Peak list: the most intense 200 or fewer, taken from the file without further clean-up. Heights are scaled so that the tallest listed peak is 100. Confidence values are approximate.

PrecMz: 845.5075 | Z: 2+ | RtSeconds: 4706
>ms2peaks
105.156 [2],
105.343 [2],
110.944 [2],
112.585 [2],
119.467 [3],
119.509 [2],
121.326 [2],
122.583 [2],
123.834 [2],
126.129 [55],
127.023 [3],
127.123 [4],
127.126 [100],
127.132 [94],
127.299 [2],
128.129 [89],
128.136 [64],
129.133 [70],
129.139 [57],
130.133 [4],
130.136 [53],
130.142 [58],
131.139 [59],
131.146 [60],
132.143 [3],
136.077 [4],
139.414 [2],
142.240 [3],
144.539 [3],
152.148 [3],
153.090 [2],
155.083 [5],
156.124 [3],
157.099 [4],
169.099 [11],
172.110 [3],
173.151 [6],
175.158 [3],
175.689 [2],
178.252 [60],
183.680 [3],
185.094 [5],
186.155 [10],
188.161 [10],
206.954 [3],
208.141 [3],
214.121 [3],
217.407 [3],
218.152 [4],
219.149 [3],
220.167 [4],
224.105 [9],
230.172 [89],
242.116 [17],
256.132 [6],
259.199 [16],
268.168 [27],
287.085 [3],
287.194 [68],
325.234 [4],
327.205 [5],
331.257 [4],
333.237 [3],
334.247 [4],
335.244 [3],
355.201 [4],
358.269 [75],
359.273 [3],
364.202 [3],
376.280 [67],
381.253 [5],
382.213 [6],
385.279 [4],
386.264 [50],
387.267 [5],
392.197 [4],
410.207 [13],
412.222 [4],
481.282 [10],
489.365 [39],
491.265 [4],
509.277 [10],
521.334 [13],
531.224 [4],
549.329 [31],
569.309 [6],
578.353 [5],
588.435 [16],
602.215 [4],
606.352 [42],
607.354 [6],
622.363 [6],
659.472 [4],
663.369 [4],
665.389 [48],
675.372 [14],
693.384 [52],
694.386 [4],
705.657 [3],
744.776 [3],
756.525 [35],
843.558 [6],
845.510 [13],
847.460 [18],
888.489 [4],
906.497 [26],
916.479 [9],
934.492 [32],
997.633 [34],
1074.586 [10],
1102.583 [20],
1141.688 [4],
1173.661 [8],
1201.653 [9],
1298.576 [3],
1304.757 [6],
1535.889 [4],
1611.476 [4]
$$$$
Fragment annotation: 376.28 [y1 +K(+229.16)]; 489.37 [y2 +I]; 588.44 [y3 +V]; 659.47 [y4 +A]; 756.53 [y5 +P]; 843.56 [y6 +S]; 997.63 [y8 +PG]; 1141.69 [y10 +GS]; 1304.76 [y11 +Y]; 287.19 [b1 +(+229.16)-G]; 386.26 [b2 +V]; 549.33 [b3 +Y]; 606.35 [b4 +G]; 693.38 [b5 +S]; 847.46 [b7 +PG]; 934.49 [b8 +S]; 1102.58 [b10 +PA]; 1201.65 [b11 +V]; 675.37 [b5-H2O]; 916.48 [b8-H2O]; 259.20 [a1]; 358.27 [a2]; 521.33 [a3]; 578.35 [a4]; 665.39 [a5]; 906.50 [a8]; 1074.59 [a10]; 1173.66 [a11]; 845.51 [p²⁺]; 155.08 [int. PG]; 157.10 [int. SP-CO]; 169.10 [int. PA]; 185.09 [int. SP]; 224.11 [int. GSP-H2O]; 242.12 [int. GSP]; 256.13 [int. SPA]; 268.17 [int. PAV]; 355.20 [int. SPAV]; 381.25 [int. PAVI]; 410.21 [int. PGSPA]; 509.28 [int. PGSPAV]; 136.08 [immonium Y]; 230.17 [whole tag]; 126.13 [reporter]; 127.12 [reporter]; 127.13 [reporter]; 127.13 [reporter]; 128.13 [reporter]; 128.14 [reporter]; 129.13 [reporter]; 129.14 [reporter]; 130.13 [reporter]; 130.14 [reporter]; 130.14 [reporter]; 131.14 [reporter]; 131.15 [reporter]; 132.14 [reporter M+1]; 359.27 [a2 M+1]; 387.27 [b2 M+1]; 607.35 [b4 M+1]; 694.39 [b5 M+1]
Best candidate: (+229.16)-GVYGSPGSPAVIK(+229.16), probability 99%
Elemental formula: C72[13C]8H130N16[15N]2O21
Error: +8.1 ppm
Bond coverage: 11 of 12
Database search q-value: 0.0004
Protein's organism: Desulfitobacterium hafniense

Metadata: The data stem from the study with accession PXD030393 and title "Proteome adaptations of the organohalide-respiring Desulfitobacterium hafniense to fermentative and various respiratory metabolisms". Taxonomy: Desulfitobacterium hafniense DCB-2. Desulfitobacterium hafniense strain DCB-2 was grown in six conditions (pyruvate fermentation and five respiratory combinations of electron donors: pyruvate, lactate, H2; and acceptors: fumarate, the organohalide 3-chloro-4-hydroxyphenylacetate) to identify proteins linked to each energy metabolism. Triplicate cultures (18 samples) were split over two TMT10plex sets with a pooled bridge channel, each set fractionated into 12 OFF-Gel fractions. Sample conditions: strain: DCB-2; material: cells; extract: OFF-Gel peptide fraction; fraction: 12. The digest was prepared with trypsin. Spectra from Orbitrap Fusion Lumos, fragmentation method HCD.